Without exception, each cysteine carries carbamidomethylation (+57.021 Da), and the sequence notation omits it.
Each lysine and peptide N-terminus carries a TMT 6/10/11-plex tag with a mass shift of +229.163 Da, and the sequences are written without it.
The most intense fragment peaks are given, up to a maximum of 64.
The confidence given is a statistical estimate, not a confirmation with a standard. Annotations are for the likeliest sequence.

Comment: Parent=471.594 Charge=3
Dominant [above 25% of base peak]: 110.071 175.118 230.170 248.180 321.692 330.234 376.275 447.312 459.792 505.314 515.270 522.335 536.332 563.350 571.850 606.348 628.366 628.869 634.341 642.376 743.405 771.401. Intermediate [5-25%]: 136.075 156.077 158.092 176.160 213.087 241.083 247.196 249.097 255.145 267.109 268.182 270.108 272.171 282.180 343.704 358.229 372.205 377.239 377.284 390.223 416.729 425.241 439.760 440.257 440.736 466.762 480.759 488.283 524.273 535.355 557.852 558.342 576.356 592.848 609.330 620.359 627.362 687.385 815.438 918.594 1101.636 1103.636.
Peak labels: 376.275: y1; 505.314: y2; 642.376: y3; 321.692: y3++; 390.223: y4++; 377.239: b1; 634.341: b3; 771.401: b4; 606.348: a3; 743.405: a4; 110.071: immonium H; 230.170: cleaved tag
Assignment: FQEHHEK
Conf.: probable
Mods: only the fixed ones
Elemental formula: C58[13C]8H99N15[15N]2O17
Intensity explained: 40%
Backbone bonds with an ion: 5 of 6
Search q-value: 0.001
Neutral mass: 1411.760 Da

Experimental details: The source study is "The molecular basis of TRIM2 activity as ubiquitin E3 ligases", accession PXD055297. Species listed for the study: Homo sapiens and Mus musculus. Sample conditions: method: TMT isobaric labelling, high pH reversed-phase fractionation, nanoLC-MS/MS DDA; fraction: fraction 10. Digestion of the proteins employed trypsin. For these spectra the fragmentation method was HCD.